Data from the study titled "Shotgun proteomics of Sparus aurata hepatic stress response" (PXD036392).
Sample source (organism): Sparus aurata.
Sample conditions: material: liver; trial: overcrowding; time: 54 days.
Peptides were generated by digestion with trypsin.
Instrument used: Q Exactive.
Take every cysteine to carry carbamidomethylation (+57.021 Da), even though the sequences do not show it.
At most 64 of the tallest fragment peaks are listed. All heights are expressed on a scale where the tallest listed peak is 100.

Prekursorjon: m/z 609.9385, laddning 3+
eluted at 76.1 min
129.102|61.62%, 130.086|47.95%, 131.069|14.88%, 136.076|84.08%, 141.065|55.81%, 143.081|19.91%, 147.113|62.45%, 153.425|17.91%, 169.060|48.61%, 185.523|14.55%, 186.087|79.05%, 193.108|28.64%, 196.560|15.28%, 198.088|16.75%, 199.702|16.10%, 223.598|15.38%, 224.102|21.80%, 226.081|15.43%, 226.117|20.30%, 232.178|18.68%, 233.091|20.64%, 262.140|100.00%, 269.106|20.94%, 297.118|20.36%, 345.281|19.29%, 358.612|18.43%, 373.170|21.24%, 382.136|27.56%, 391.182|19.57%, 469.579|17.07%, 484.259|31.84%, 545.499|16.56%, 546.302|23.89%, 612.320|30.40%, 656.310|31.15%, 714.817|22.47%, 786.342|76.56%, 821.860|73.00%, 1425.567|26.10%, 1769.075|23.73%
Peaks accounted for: 262.14 = y2 | 186.09 = b2 | 786.34 = y13++ | 821.86 = y14++ | 147.11 = y1 | 129.10 = y1-H2O | 169.06 = b2-NH3 | 130.09 = y1-NH3 | 373.17 = y3-H2O | 297.12 = b4-NH3 | 391.18 = y3
Assignment: ANAGSLNMRDMFEEDK
Estimated confidence: 0.90
Calculated monoisotopic mass: 1826.7927 Da | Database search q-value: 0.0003 | Protein: Glucose-6-phosphate isomerase (GPI, A0A671TJT3) | Species: Sparus aurata | Residues whose order the peaks leave open: A1-N2, G4-E13